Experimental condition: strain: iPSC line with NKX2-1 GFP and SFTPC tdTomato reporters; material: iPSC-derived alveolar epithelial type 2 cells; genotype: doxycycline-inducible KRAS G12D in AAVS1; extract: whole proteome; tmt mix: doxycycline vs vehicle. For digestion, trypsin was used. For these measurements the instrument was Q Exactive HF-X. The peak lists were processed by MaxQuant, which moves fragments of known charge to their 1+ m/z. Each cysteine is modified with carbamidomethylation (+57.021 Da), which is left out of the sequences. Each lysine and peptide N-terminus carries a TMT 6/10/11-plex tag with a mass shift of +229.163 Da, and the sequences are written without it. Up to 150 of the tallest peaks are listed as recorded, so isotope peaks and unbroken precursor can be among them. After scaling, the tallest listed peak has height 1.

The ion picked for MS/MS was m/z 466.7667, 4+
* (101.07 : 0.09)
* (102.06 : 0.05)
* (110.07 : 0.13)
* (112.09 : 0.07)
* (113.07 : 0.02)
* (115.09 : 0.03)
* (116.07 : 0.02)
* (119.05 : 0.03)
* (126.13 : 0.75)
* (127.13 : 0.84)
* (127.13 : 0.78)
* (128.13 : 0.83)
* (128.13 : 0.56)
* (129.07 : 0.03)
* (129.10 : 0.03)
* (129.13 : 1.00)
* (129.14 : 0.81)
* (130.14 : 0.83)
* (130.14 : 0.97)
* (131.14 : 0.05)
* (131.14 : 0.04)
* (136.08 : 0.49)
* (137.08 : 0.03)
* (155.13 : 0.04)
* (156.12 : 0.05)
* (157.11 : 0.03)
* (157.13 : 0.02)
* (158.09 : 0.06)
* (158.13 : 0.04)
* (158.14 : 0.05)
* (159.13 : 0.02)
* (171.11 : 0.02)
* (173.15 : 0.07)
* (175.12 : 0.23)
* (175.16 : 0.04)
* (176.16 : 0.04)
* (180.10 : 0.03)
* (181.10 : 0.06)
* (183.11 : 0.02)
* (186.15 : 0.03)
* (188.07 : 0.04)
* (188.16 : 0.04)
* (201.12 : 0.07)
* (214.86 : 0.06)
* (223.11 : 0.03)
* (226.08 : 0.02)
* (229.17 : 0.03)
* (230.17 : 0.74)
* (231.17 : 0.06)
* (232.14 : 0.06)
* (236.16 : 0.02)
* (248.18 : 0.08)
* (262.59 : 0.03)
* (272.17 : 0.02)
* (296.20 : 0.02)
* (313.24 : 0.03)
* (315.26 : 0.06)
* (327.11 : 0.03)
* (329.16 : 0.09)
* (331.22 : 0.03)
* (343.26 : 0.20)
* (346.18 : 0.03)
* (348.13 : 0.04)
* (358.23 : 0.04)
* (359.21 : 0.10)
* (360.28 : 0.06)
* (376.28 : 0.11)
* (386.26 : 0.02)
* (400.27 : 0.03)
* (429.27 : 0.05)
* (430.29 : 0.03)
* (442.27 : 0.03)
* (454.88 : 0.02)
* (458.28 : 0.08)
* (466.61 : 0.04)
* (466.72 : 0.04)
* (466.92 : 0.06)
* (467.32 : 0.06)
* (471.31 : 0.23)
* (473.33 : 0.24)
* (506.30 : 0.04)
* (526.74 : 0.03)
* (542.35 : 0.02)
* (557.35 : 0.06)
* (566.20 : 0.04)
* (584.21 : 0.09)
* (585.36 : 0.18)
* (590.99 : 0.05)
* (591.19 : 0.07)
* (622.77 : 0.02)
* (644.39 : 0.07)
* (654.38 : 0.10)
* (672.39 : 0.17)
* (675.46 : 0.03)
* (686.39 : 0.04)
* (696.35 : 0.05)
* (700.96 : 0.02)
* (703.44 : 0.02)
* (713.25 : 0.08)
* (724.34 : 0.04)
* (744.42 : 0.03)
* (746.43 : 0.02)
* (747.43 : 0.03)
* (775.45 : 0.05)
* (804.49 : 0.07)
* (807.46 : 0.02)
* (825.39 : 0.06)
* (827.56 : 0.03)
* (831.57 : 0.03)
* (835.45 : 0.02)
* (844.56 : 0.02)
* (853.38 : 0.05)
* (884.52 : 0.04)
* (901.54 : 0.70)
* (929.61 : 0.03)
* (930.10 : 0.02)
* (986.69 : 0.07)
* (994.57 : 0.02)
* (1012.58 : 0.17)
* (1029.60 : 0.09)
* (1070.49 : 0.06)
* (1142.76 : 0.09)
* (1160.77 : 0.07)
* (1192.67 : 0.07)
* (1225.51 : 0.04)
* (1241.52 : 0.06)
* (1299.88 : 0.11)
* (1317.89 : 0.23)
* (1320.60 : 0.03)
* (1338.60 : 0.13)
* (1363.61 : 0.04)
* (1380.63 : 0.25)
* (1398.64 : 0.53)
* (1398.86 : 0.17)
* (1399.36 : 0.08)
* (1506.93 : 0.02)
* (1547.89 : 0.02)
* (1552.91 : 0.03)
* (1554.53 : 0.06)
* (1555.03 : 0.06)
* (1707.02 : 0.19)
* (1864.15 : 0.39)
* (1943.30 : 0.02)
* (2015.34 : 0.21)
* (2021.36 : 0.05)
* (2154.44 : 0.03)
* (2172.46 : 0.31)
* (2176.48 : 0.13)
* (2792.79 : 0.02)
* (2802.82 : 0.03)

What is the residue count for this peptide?
It has 12 residues.

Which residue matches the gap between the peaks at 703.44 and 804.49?
That is a gap of 101.05, so it matches threonine (T) (residue mass 101.05).

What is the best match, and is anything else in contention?
LQNSYQPTNKGR 85%; alternatively LQNSYQPTKNGR 15%
The peaks leave doubt about the order of one residue pair.

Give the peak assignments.
y1 175.12
y2 232.14
y4 703.44
y5 804.49
y6 901.54
y7 1029.60
y8 1192.67
b1 343.26
b2 471.31
b3 585.36
b4 672.39
b5 835.45
y1-H2O 157.11
y1-NH3 158.09
y6-NH3 884.52
y6-H2O²⁺ 442.27
y7-NH3 1012.58
y7-H2O²⁺ 506.30
b4-H2O 654.38
a1 315.26
a4 644.39
a5 807.46
imm(Q) 101.07
imm(R-NH3) 112.09
imm(Y) 136.08
tag ion 230.17
reporter 126.13
reporter 127.13
reporter 127.13
reporter 128.13
reporter 128.13
reporter 129.13
reporter 129.14
reporter 130.14
reporter 130.14
reporter 131.14
reporter 131.14
imm(Y) 13C 137.08
tag ion 13C 231.17

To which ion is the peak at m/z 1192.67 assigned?
The peak at m/z 1192.67 belongs to y8, i.e. the last 8 residues (YQPTNKGR), charge 1+.

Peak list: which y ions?
y1, y2, y4, y5, y6, y7 and y8.

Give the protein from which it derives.
Probable ATP-dependent RNA helicase DDX46 (DDX46, Q7L014), residues 1016 to 1027.

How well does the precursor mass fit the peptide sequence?
Calc. m/z 466.7665, error +0.5 ppm.